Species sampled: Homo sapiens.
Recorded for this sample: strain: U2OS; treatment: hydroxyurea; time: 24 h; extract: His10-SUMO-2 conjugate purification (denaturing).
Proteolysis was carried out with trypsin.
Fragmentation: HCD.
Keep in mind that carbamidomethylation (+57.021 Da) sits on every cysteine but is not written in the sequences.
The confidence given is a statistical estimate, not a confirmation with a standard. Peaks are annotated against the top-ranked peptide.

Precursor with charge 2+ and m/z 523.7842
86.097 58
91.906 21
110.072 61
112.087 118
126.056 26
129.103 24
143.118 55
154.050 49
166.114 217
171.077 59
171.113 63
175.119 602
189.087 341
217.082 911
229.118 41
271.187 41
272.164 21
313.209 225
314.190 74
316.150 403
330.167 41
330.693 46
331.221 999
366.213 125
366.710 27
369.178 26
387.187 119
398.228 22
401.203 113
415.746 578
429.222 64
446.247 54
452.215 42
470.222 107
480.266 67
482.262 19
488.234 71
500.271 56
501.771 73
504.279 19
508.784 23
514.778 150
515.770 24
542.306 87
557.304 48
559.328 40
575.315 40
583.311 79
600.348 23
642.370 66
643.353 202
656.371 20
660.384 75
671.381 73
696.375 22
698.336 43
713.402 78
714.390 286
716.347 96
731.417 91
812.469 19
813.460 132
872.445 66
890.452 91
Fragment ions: 175.119 is y1 +R, 331.221 is y2 +R, 446.247 is y3 +D, 559.328 is y4 +I, 660.384 is y5 +T, 330.693 is y5 2+, 731.417 is y6 +A, 366.213 is y6 2+, 415.746 is y7 2+ +V, 480.266 is y8 2+ +E, 217.082 is b2 +SE, 316.150 is b3 +V, 387.187 is b4 +A, 488.234 is b5 +T, 716.347 is b7 +ID, 872.445 is b8 +R, 313.209 is y2-H2O, 314.190 is y2-NH3, 429.222 is y3-NH3, 542.306 is y4-NH3, 642.370 is y5-H2O, 643.353 is y5-NH3, 713.402 is y6-H2O, 714.390 is y6-NH3, 812.469 is y7-H2O, 813.460 is y7-NH3, 369.178 is b4-H2O, 470.222 is b5-H2O, 583.311 is b6-H2O, 698.336 is b7-H2O, 189.087 is a2, 514.778 is prec-H2O 2+, 143.118 is int. VA-CO, 171.113 is int. VA, 229.118 is int. EV, 330.167 is int. TID, 401.203 is int. EVAT, 86.097 is imm L/I, 112.087 is imm R-NH3
Leading candidate: SEVATIDRR (firm)
Calculated monoisotopic mass: 1045.5516 Da
Share of listed intensity explained: 86%
Source protein: AT-rich interactive domain-containing protein 4A (ARID4A, P29374)
Measured neutral mass: 1045.554 Da